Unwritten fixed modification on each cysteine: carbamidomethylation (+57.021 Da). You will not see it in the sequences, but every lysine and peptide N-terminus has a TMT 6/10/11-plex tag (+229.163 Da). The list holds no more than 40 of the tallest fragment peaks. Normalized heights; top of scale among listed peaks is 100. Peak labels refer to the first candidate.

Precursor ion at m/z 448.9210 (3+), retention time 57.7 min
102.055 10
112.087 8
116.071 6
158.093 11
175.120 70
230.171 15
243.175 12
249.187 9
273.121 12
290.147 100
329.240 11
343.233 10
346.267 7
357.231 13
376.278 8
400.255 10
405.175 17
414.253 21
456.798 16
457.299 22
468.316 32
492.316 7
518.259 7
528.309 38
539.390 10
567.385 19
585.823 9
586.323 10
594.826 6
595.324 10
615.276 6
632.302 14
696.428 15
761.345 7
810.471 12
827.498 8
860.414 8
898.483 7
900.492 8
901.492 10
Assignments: y1 +R = 175.120; y2 +D = 290.147; y3 +D = 405.175; y4 +I = 518.259; y5 +N = 632.302; y6 +E = 761.345; y7 +V = 860.414; b1 +V = 329.240; b2^2 +R = 243.175; b4^2 +VE = 357.231; b5 +N = 827.498; b5^2 = 414.253; b7^2 +ID = 528.309; b8^2 +D = 585.823; y1-NH3 = 158.093; y2-NH3 = 273.121; y5-NH3 = 615.276; b2-NH3 = 468.316; b3-NH3 = 567.385; b4-NH3 = 696.428; b5-NH3 = 810.471; imm E = 102.055; imm R-NH3 = 112.087; cleaved tag = 230.171; b8^2+i = 586.323
Top hit: VRVENIDDR, very high, 99%
Modifications: only the fixed ones
Theoretical neutral mass: 1343.7360 Da
Matched intensity: 77%
Protein: Alpha-1,4 glucan phosphorylase (Dhaf_3199, B8G1G6)
Position in protein: 188-196
Protein's organism: Desulfitobacterium hafniense

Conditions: Source species: Desulfitobacterium hafniense DCB-2. Sample conditions: strain: DCB-2; material: cells; extract: OFF-Gel peptide fraction; fraction: 02. The digestion used trypsin. Note that the data were acquired on Orbitrap Fusion Lumos with HCD fragmentation.